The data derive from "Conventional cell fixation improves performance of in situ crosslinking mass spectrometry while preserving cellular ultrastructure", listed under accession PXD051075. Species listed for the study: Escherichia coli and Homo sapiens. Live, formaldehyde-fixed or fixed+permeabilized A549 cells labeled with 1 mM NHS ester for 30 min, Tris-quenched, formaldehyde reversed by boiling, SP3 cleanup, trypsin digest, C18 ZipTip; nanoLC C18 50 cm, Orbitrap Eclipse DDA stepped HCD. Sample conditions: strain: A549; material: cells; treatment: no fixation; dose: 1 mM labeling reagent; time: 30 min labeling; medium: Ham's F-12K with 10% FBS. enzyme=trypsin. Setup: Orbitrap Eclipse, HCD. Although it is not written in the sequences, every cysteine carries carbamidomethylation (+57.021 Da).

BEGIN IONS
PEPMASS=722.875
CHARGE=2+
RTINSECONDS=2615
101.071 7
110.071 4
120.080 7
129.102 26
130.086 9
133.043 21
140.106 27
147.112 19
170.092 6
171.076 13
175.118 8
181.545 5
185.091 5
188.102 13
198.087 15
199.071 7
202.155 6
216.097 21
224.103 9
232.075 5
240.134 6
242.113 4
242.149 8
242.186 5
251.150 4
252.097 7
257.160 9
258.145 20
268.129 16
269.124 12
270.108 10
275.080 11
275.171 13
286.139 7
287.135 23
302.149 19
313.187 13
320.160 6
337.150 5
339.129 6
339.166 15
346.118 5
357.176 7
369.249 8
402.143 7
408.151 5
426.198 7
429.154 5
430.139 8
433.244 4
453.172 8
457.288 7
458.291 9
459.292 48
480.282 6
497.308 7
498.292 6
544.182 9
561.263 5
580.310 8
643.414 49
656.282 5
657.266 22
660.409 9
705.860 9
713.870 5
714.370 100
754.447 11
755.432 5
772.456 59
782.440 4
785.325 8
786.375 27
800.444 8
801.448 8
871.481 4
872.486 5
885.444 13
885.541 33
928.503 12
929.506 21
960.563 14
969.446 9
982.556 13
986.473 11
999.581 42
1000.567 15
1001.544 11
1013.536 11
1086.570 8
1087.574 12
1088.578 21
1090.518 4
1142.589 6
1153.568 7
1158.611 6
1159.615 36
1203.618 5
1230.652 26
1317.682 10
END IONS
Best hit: VDAASVQLDDKQR
How sure: 25%
Also possible: LQLHESQK[Propionyl]DYK 5%
The fragments do not clearly separate these candidates.
Precursor neutral mass: 1443.735 Da
Assignments (first sequence): 175.118 y(1), 1001.544 y(8), 1088.578 y(9), 1159.615 y(10), 580.310 y(10)(2+), 1230.652 y(11), 286.139 b(3), 357.176 b(4), 885.444 y(7)-NH3, 268.129 b(3)-H2O, 339.166 b(4)-H2O, 426.198 b(5)-H2O, 258.145 a(3), 713.870 parent-H2O(2+), 714.370 parent-NH3(2+), 101.071 Imm-Q